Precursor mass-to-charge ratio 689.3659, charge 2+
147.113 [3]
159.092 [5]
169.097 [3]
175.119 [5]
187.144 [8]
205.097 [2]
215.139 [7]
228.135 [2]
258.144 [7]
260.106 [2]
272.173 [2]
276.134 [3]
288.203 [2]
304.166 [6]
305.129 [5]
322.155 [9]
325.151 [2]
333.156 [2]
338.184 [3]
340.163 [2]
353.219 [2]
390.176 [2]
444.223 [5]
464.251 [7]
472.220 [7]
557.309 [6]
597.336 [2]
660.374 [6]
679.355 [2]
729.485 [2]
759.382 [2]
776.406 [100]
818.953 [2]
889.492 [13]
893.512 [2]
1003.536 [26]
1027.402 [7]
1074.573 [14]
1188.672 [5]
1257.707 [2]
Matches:
- VGFANLPNQVYR | almost certain
Formula: C63H96N18O17; Error: -2.1 ppm; Intensity explained: 65%; Bond coverage: 7 of 11; Protein's organism: Mus musculus; Precursor neutral mass: 1376.717 Da
Peaks accounted for: 175.119 (y1), 205.097 (int GF), 228.135 (int NL), 276.134 (int GFA), 304.166 (b3), 333.156 (int FAN), 338.184 (y2), 340.163 (int PNQ), 390.176 (int GFAN), 472.220 (b5-NH3), 679.355 (y5), 759.382 (y6-NH3), 776.406 (y6), 889.492 (y7), 1003.536 (y8), 1074.573 (y9)

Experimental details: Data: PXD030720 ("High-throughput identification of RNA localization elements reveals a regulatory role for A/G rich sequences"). The sample was sourced from Mus musculus. Digestion of the proteins employed trypsin. Acquisition was done on Q Exactive HF. Processing: isotope clusters collapsed and converted to charge 1; other peaks left as measured.